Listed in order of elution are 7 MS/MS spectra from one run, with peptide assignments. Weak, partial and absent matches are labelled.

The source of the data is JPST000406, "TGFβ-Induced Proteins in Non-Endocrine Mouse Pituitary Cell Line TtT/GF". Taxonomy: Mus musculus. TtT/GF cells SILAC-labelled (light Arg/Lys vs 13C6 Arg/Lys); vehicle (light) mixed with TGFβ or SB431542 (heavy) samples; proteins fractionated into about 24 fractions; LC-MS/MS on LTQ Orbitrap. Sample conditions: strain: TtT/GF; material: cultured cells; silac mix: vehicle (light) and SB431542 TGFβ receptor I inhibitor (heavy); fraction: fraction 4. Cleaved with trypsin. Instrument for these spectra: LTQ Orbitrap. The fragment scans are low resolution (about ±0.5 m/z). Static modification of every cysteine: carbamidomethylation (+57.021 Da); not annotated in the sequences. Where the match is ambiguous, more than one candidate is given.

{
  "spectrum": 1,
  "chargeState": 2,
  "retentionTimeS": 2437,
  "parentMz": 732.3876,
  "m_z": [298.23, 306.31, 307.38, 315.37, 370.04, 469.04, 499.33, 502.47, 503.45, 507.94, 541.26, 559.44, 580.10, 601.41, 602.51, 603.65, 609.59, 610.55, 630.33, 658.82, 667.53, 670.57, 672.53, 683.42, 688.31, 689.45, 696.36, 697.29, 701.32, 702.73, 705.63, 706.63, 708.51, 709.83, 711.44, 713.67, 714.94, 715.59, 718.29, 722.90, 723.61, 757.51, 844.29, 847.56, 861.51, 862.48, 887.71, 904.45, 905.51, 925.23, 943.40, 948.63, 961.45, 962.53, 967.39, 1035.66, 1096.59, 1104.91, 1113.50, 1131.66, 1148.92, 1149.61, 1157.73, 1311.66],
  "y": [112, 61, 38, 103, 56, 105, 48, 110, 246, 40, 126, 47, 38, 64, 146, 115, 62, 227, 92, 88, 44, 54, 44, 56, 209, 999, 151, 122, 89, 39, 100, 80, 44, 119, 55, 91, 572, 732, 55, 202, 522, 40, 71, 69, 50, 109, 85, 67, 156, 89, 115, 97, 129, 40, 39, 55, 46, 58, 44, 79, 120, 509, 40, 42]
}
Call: SAAESISESVPVGPK(+6.02) (likely, 75%) or something unlisted (unlikely, 25%)
Annotated peaks: 689.45 y7 | 723.61 precursor-18^2+ | 503.45 y5 | 905.51 y9 | 602.51 y6 | 961.45 b10 | 541.26 b6-18 | 943.40 b10-18 | 862.48 b9 | 559.44 b6 | 672.53 y7-17 | 1311.66 b14 | 757.51 b8-18 | 1157.73 b12 | 962.53 b10 isotope

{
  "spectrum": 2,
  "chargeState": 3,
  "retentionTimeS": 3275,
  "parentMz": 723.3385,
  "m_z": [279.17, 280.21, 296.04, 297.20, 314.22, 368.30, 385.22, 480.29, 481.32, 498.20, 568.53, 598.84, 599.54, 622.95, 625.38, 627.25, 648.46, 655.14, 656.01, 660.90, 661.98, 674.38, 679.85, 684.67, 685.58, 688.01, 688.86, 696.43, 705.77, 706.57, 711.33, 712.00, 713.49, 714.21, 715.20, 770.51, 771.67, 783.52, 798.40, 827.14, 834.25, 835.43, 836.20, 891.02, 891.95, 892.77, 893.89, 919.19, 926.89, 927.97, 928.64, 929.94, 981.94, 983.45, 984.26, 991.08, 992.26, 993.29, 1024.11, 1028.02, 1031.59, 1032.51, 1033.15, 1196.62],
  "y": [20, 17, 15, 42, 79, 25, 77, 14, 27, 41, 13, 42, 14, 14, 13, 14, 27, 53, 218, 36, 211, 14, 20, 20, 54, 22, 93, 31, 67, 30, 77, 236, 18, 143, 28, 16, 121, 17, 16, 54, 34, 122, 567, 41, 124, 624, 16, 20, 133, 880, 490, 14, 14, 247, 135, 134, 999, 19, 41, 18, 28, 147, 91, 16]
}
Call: NAQAIEDMVGYAQETQHEK(+6.02) (probable, 90%)
Molecular formula: C84[13C]6H140N26O34S; Calculated monoisotopic mass: 2166.9947 Da; Stretches of unproven order: D7-V9, G10-Q13, E14-K19
Annotated peaks: 992.26 y17^2+ | 927.97 y16^2+ | 892.77 y15^2+ | 836.20 y14^2+ | 983.45 y17-17^2+ or y17-18^2+ | 656.01 y17-18^3+ or y17-17^3+ | 661.98 y17^3+ | 714.21 y12^2+ or a7 | 771.67 y13^2+ | 314.22 b3 | 385.22 b4 | 685.58 y18^3+ | 297.20 b3-17 | 598.84 y10^2+ | 498.20 b5 | 696.43 b13^2+ | 481.32 b5-17 | 368.30 b4-17

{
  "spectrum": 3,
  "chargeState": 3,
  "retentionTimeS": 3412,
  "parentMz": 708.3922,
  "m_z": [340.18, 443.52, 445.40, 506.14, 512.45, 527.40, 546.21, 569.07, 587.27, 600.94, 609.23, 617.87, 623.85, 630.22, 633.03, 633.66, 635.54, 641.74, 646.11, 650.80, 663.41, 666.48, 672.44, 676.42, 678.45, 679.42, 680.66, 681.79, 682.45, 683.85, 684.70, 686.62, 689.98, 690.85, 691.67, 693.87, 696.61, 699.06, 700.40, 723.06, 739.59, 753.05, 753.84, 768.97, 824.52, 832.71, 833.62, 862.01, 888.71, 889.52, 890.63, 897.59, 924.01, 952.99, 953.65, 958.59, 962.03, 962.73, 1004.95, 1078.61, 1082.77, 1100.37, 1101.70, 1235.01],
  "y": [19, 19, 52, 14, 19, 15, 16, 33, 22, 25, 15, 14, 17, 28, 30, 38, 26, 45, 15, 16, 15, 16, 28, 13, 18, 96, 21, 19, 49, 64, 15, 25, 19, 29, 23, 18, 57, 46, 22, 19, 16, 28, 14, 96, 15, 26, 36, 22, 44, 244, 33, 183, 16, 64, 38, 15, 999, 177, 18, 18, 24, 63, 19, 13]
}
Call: SIEEQLGTEIK(+6.02)PIPSNIDK(+6.02) (confident, 99%)
Molecular formula: C80[13C]12H155N23O33; Calculated monoisotopic mass: 2122.1560 Da; Stretches of unproven order: S1-I2, E4-Q5, E9-I10, P12-I13, P14-K19
Annotated peaks: 962.03 y17^2+ | 889.52 y8 | 897.59 y16^2+ | 768.97 y14^2+ | 679.42 y6 | 683.85 y12^2+ | 1100.37 b10 | 445.40 y8^2+ | 682.45 b6-18 | 633.66 y11^2+ | 890.63 y8 isotope | 700.40 b6 | 587.27 b5

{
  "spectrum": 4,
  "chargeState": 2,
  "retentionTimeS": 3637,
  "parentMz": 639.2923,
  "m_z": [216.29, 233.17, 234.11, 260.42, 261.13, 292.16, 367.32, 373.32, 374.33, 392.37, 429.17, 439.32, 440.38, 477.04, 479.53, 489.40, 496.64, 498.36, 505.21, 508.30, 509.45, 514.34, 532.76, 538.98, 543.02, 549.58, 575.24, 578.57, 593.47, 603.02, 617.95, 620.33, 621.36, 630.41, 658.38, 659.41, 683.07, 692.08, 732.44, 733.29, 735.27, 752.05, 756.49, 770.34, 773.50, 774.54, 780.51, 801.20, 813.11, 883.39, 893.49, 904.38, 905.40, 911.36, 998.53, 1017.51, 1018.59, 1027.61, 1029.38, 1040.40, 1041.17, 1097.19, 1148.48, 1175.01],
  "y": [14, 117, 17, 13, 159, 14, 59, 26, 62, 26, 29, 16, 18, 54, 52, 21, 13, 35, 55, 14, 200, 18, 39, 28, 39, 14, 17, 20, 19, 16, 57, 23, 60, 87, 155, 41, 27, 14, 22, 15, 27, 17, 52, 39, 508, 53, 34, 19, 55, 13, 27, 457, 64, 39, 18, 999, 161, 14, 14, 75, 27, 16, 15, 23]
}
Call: FILMDCMEGR(+6.02) (confident, 99%)
Molecular formula: C47[13C]6H86N14O16S3; Calculated monoisotopic mass: 1276.5710 Da; Stretches of unproven order: F1-I2, G9-R10
Annotated peaks: 1017.51 y8 | 773.50 y6 | 904.38 y7 | 509.45 y8^2+ | 1018.59 y8 isotope | 261.13 b2 | 658.38 y5 | 233.17 a2 | 630.41 precursor-18^2+ | 1040.40 b8 | 905.40 y7 isotope | 374.33 b3 | 367.32 y3 | 505.21 b4 | 774.54 y6 isotope | 659.41 y5 isotope | 911.36 b7 | 498.36 y4 | 780.51 b6 | 893.49 b7-18 | 620.33 b5

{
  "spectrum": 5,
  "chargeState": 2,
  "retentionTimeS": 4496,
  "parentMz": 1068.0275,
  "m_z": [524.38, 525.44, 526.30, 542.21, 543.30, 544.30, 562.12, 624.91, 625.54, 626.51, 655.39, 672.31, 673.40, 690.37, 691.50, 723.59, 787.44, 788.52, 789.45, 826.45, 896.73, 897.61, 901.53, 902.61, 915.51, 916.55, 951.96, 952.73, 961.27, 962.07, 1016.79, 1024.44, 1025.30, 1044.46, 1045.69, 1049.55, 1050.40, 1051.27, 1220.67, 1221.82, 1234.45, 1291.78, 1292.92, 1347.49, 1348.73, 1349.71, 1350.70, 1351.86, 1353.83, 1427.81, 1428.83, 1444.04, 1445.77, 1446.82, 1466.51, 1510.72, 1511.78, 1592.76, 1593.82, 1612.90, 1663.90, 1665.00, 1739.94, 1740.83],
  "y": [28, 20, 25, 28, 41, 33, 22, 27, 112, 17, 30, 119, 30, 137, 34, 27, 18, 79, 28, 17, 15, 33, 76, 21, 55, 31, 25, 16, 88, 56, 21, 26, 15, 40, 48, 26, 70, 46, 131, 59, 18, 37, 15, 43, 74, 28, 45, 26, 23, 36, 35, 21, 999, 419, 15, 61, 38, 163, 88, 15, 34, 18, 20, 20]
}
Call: TLQEAFPGAFGDLYTQNTR(+6.02) (confident, 99%)
Molecular formula: C89[13C]6H141N25O31; Calculated monoisotopic mass: 2134.0427 Da; Stretches of unproven order: T1-L2, Q3-E4, F10-D12, N17-R19
Annotated peaks: 1445.77 y13 | 1446.82 y13 isotope | 1592.76 y14 | 690.37 b6 | 1220.67 y10 | 672.31 b6-18 | 625.54 y5 | 961.27 y17^2+ | 788.52 y6 | 901.53 y7 | 1348.73 y12 | 1510.72 b14 | 1221.82 y10 isotope | 915.51 b9 | 1045.69 b10-17 | 543.30 b5 | 1511.78 b14 isotope | 1291.78 y11 | 1427.81 y13-18 | 1428.83 y13-18 isotope | 691.50 b6 isotope | 1663.90 y15 | 916.55 b9 isotope | 1349.71 y12 isotope | 524.38 y4 | 789.45 y6 isotope | 723.59 y13^2+ | 526.30 b5-17 | 902.61 y7 isotope | 1740.83 b16 isotope | 1739.94 b16 | 1665.00 y15 isotope | 787.44 b7 | 826.45 b8-18 | 626.51 y5 isotope | 1292.92 y11 isotope

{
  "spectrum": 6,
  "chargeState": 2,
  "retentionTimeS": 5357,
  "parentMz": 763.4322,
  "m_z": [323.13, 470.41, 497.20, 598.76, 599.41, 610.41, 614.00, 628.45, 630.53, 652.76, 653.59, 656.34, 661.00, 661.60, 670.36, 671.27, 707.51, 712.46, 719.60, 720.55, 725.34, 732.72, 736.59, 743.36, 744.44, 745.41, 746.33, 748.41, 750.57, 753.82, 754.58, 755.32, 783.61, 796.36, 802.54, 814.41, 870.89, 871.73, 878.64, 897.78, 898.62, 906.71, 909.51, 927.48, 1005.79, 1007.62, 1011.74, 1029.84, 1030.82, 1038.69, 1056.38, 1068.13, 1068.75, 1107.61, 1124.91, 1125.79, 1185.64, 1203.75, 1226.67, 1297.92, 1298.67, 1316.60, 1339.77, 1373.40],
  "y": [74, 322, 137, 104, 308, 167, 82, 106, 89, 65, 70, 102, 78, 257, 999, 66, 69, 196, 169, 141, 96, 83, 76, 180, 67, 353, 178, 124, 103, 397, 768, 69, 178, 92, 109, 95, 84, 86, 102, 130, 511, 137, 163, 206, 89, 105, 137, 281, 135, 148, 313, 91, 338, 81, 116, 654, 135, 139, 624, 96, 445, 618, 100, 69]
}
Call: SVLTGGLDALEFIGK(+6.02) (confident, 99%)
Molecular formula: C63[13C]6H114N16O22; Calculated monoisotopic mass: 1524.8495 Da; Stretches of unproven order: S1-V2, G14-K15
Annotated peaks: 670.36 y13^2+ | 754.58 precursor-18^2+ | 1125.79 y11 | 1226.67 y12 | 1316.60 b13 | 898.62 y8 | 1298.67 b13-18 | 1068.75 y10 | 470.41 y4 | 1056.38 b11 | 599.41 y5 | 927.48 b10 | 712.46 y6 | 743.36 b8 | 783.61 y7 | 610.41 b7-18 | 909.51 b10-18 | 1038.69 b11-18 | 1203.75 b12 | 1011.74 y9 | 497.20 b6-18 | 1185.64 b12-18 | 628.45 b7 | 1339.77 y13 | 725.34 b8-18 | 814.41 b9 | 796.36 b9-18 | 614.00 y12^2+ | 1107.61 y11-18 | 323.13 y3 | 755.32 precursor-17^2+ | 744.44 b8 isotope

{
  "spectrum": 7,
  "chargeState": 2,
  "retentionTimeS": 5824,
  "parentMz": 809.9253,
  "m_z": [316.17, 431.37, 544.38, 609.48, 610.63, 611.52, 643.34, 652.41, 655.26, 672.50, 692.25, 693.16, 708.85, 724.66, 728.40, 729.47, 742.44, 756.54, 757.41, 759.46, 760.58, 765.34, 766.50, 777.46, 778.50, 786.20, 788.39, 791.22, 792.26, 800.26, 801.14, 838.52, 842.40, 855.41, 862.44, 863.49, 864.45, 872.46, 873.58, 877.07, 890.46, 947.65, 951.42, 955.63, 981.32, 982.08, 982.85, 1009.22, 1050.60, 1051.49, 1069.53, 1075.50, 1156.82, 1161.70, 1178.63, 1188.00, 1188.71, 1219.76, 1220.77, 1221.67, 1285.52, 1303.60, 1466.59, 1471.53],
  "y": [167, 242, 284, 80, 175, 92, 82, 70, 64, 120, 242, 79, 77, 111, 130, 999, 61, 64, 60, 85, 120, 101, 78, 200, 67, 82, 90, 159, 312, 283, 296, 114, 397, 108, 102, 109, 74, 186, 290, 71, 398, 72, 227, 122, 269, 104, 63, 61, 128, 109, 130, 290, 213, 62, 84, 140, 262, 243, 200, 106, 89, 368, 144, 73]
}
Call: DSIFSNLIGQLDYK(+6.02) (confident, 99%)
Molecular formula: C67[13C]6H113N17O24; Calculated monoisotopic mass: 1617.8346 Da; Stretches of unproven order: D1-S2, D12-Y13
Annotated peaks: 729.47 y6 | 890.46 b8 | 842.40 y7 | 1303.60 y11 or b12 | 801.14 precursor-18^2+ | 873.58 b8-17 | 1075.50 b10 | 544.38 y4 | 1188.71 b11 | 431.37 y3 | 1156.82 y10 | 777.46 b7 | 872.46 b8-18 | 316.17 b3 or y2 | 1466.59 b13 | 1069.53 y9 | 955.63 y8 | 672.50 y5 | 759.46 b7-18 | 708.85 y12^2+ | 947.65 b9 | 652.41 y11^2+ | 778.50 b7 isotope | 655.26 y5-17